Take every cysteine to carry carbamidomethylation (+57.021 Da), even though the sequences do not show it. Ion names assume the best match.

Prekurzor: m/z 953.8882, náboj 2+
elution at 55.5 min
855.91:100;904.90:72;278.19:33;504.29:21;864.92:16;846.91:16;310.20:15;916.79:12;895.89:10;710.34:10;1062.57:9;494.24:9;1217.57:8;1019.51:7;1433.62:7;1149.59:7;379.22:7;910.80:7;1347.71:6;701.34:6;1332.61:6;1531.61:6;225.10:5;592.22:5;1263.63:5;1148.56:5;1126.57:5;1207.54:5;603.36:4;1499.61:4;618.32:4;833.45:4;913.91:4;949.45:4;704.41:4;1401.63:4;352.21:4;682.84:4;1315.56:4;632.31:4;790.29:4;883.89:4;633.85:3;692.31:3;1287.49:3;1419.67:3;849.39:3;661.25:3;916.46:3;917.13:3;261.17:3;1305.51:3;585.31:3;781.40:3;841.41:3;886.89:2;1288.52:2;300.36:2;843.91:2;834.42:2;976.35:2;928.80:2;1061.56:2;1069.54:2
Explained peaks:
y(2): 278.19
y(4): 504.29
y(5): 603.36
y(6): 704.41
y(7): 833.45
y(9): 1019.51
y(10): 1148.56
y(11): 1315.56
b(2): 310.20
b(4): 592.22
y(2)-NH3: 261.17
y(11)-H3PO4: 1217.57
y(12)-H3PO4: 1332.61
y(13)-H3PO4: 1499.61
b(3)-H3PO4: 379.22
b(4)-H3PO4: 494.24
b(5)-H3PO4: 661.25
b(6)-H3PO4: 790.29
b(8)-H3PO4: 976.35
b(11)-H3PO4: 1305.51
b(13)-H3PO4: 1531.61
parent-H3PO4²⁺: 904.90
Match: R(+6)FS(ph)DS(ph)EGEETVPEPR(+6) (99%)
Modified residues: a heavy SILAC label on R1, phosphorylation on S3, phosphorylation on S5 and a heavy SILAC label on R15
Molecular formula: C60[13C]12H113N21O35P2
Error: +1.7 ppm
Share of listed intensity explained: 43%
Bonds covered: 9 of 14
Source protein: Battenin (CLN3, Q13286)
Neutral mass: 1905.762 Da
Stretches of unproven order: R1-F2, S3-D4, G7-E8, P12-E13, P14-R15

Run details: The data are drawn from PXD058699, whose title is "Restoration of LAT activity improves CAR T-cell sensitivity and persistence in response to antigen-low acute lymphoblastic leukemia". The sample under study is from Homo sapiens. Conditions of this sample: strain: Jurkat (CD22BBz CAR clone) co-incubated with NALM6; material: cells; time: 15 min co-incubation; extract: phosphopeptides (TiO2 and Fe-NTA enrichment); fraction: high pH fraction 11. Cleaved with trypsin. Setup: Q Exactive HF-X, HCD.